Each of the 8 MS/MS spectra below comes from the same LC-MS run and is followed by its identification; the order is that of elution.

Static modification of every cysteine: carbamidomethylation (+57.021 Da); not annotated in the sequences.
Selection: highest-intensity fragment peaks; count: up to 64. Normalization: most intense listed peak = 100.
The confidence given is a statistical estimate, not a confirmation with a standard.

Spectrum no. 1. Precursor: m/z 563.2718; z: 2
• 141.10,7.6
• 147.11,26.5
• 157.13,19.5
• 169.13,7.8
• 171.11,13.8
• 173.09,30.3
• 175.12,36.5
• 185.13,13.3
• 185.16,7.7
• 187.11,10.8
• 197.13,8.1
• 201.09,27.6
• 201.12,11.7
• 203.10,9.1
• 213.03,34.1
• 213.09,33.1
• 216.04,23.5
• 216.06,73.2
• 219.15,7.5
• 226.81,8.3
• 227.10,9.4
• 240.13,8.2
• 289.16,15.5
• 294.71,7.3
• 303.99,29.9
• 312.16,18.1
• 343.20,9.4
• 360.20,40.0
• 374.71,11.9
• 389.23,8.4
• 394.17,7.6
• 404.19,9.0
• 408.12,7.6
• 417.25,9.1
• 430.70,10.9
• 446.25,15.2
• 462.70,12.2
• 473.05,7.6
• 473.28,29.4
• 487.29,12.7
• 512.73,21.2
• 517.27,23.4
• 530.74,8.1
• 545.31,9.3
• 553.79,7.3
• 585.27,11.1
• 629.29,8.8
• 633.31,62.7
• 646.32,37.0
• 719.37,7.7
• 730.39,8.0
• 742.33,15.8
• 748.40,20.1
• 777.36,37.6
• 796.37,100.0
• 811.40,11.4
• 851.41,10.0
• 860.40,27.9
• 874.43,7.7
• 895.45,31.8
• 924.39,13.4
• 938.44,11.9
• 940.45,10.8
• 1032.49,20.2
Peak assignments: y1 175.12, a2 203.10, b2-H2O 213.09, b3-H2O 312.16, y3 360.20, y4 473.28, y5 633.31, y6 796.37, y7 895.45
Rank 1: ETVYCIGQR
Probability correct: 99%
Probably co-isolated: AEM(+15.99)MELNDR [z=2] - b2 201.09, y3 404.19, y4 517.27, y5 646.32, y6 777.36, y7 924.39

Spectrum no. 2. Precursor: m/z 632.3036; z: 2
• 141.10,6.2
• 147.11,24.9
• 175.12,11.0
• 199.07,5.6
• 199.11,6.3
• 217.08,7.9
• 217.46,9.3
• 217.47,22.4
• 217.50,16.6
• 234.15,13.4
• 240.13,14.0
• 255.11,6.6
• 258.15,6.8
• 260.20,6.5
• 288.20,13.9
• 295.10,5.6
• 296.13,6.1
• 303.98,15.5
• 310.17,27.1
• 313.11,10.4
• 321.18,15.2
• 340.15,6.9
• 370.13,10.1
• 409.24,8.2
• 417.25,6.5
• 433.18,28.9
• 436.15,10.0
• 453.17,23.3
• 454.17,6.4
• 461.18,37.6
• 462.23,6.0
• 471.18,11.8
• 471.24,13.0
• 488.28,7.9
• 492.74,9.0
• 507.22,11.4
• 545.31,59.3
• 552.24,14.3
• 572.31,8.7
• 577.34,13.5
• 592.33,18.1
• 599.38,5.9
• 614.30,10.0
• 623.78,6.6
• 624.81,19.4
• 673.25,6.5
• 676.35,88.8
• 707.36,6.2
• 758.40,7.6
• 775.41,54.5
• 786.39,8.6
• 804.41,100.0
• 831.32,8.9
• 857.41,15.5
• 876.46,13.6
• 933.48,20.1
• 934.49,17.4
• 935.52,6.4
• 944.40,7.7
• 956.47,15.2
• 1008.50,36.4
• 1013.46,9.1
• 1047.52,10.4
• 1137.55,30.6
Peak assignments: y1 175.12, b2-H2O 199.07, b2 217.08, int(GTV-H2O) 240.13, int(GTV) 258.15, y2 288.20, b3-H2O 313.11, b4-H2O 370.13, y3 417.25, b5-H2O 471.18, y4 488.28, y5 545.31, precursor-NH3^2+ 623.78, y6 676.35, y7-NH3 758.40, y7 775.41, y8 876.46, y9 933.48, y10 1047.52
Rank 1: ESNGTVMGAELR
Probability correct: 99%

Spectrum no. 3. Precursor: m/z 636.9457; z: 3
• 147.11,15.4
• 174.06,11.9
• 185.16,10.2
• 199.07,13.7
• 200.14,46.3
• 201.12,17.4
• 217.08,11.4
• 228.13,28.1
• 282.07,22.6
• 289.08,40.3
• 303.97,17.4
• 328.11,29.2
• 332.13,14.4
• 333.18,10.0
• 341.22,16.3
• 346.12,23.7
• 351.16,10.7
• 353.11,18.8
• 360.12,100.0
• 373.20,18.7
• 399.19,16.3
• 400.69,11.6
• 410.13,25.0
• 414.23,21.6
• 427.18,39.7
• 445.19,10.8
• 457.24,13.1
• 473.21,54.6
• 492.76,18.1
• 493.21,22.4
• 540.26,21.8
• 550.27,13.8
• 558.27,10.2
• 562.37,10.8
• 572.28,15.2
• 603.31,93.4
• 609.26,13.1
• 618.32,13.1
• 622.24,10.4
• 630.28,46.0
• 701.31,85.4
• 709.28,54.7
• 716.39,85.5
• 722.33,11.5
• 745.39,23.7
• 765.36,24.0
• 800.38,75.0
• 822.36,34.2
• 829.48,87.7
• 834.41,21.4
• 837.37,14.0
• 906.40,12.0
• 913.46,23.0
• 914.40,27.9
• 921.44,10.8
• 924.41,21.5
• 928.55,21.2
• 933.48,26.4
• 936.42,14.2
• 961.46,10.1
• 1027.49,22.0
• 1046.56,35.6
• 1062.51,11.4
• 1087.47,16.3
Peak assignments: y1 147.11, y3 333.18, y4 493.21, b5 609.26, y5 622.24, y6 709.28, b6 722.33, y7 822.36, b7 837.37, b8-H2O 906.40, b8 924.41, b9 1087.47
Rank 1: SRYDSIDSYLSECGEK
Probability correct: 90%

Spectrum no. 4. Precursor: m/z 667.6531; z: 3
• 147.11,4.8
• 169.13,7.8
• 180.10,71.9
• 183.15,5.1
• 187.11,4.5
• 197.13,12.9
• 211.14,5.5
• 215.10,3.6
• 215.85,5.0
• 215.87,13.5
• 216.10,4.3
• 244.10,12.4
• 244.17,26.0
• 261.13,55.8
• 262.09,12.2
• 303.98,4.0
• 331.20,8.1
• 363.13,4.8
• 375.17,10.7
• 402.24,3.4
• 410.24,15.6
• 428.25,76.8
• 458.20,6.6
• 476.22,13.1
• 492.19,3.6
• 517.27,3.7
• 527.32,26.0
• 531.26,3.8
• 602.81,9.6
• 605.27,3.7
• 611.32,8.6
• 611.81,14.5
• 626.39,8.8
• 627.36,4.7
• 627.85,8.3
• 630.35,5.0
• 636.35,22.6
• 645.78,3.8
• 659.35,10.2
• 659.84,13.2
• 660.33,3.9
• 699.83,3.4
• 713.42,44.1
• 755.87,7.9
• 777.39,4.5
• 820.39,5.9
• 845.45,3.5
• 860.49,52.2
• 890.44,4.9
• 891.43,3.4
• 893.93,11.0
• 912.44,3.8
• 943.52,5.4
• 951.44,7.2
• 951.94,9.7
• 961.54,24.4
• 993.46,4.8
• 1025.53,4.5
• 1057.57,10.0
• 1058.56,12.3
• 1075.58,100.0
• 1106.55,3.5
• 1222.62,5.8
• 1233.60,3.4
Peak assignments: y1 147.11, a2 187.11, b2 215.10, y12^2+ 755.87, y13^2+ 820.39, y14^2+ 893.93, y15^2+ 951.44, y15^2+ isotope 951.94
Rank 1: VDFELESFSERKEEEK
Probability correct: 90%
Probably co-isolated: IM(+15.99)NTFSVVPSPK [z=2] - y2 244.17, b2 261.13, y3 331.20, b3 375.17, y4 428.25, b4 476.22, y5 527.32, y6 626.39, y7 713.42, y8 860.49, y9 961.54, y10 1075.58, y11 1222.62

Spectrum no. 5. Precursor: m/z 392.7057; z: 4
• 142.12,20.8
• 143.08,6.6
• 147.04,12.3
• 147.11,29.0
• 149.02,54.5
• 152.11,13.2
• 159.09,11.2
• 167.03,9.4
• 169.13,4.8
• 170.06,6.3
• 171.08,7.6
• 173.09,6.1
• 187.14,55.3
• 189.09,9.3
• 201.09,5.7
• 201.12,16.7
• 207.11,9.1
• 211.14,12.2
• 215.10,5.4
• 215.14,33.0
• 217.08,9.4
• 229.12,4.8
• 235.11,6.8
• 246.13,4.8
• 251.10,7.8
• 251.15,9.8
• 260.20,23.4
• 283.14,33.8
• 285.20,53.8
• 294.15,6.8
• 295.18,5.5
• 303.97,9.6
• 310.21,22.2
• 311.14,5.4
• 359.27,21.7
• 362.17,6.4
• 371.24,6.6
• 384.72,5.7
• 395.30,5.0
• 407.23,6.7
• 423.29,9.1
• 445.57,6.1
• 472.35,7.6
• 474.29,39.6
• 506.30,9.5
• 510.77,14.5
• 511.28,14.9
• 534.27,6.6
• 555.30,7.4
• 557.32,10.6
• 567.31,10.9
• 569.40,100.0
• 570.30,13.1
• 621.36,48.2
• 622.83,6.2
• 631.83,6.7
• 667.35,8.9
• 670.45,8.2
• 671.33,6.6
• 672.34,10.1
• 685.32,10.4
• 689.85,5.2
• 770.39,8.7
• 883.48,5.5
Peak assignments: y1 147.11, W immonium 159.09, a2 207.11, b2 235.11, y8^2+ 510.77, y8^2+ isotope 511.28, y4 534.27, y9^2+ 567.31, y10-H2O^2+ 622.83, y10^2+ 631.83, y11^2+ 667.35, y5 671.33, y6 770.39, y7 883.48
Rank 1: YAAELHLVHWNSK
Probability correct: 90%

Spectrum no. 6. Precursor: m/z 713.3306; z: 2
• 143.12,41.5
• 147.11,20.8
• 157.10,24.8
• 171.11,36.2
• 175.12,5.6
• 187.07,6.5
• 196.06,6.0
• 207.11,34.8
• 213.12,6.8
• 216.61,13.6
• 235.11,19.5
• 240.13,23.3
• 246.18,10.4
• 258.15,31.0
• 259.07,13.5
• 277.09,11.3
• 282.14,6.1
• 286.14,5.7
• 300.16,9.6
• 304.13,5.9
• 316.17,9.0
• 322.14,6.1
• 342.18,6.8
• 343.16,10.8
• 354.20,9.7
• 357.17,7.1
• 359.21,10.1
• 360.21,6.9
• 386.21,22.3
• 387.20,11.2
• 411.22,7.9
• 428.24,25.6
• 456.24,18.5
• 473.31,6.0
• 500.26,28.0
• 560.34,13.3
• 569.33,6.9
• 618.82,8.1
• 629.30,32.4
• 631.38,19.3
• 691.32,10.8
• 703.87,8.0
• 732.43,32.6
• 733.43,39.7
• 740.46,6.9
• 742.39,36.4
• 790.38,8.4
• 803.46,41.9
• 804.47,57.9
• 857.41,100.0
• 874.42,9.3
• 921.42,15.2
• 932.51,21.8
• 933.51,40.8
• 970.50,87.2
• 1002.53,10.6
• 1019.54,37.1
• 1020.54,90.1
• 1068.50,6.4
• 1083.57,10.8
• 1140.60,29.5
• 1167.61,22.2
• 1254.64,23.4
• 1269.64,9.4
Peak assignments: y1 147.11, b2 157.10, y5 691.32, y6 790.38, y7 921.42, y8 1068.50
Rank 1: GVNSFMVYM(+15.99)AYK
Probability correct: 90%
Probably co-isolated: GLSFSEATASNLVK [z=2] - b2 171.11, y2 246.18, b3 258.15, y4 473.31, y5 560.34, y6 631.38, y7 732.43, y8 803.46, y9 932.51, y10 1019.54

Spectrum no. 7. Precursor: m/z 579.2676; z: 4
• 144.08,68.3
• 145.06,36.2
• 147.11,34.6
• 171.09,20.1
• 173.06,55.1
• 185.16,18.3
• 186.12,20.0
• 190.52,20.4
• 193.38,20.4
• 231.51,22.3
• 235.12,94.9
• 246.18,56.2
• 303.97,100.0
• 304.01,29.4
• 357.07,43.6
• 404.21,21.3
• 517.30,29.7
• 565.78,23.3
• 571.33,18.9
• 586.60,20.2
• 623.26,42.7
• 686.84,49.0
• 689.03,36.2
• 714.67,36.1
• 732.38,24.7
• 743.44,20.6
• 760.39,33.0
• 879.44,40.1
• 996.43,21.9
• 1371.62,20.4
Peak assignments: a2 145.06, y1 147.11, b2 173.06, y2 246.18, y9^2+ 565.78, int(PHICD) 623.26, y11^2+ 686.84, y17^3+ 714.67, y6 732.38, y7 879.44
Rank 1: GDPHICDFLENHFLDEEVK
Probability correct: 90%

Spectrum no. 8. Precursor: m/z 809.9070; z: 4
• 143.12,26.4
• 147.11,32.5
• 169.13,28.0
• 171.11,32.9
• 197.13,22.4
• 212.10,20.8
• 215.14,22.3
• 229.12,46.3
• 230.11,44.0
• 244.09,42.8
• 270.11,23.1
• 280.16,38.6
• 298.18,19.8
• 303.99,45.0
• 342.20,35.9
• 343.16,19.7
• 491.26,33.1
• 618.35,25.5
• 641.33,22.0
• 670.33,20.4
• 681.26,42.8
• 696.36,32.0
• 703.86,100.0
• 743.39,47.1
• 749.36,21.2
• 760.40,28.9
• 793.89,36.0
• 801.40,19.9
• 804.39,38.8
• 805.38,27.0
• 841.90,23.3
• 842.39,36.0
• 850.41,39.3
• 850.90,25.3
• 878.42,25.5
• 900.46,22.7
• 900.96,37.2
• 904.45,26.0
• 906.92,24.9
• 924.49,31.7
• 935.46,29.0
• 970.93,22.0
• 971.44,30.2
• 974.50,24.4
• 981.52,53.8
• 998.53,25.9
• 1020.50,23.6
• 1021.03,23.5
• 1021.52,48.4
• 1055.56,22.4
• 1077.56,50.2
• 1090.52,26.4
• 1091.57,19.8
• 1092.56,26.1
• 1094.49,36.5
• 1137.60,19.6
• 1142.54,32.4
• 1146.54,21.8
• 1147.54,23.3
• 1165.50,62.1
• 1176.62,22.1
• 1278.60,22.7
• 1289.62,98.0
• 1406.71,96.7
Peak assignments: y1 147.11, b2-H2O 212.10, b2 230.11, b3-NH3 270.11, int(PVT-H2O) 280.16, int(PVT) 298.18, y9^2+ 491.26, y14^2+ 703.86, y15^2+ 760.40, b15^2+ 793.89, b16-H2O^2+ 850.41, b16-NH3^2+ 850.90, y8 924.49, y19^2+ 974.50, y9 981.52, y11 1137.60, b11 1142.54, b12 1289.62, y14 1406.71
Rank 1: TQGEDVRVEGAFPVTMLPGDGVGPELMHAVK
Probability correct: 90%

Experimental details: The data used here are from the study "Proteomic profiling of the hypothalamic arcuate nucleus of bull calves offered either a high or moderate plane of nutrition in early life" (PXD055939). The sample was obtained from Bos taurus. Tissue homogenised with beads, protein extracted and digested with the PreOmics iST kit; peptides in 3% acetonitrile/0.1% formic acid analysed by label-free nanoLC-MS/MS on an M-Class UPLC coupled to a Q Exactive HF-X; MaxQuant/Andromeda search. Experimental condition: material: hypothalamic arcuate nucleus. The enzyme used for digestion was trypsin. The spectra were recorded with HCD fragmentation.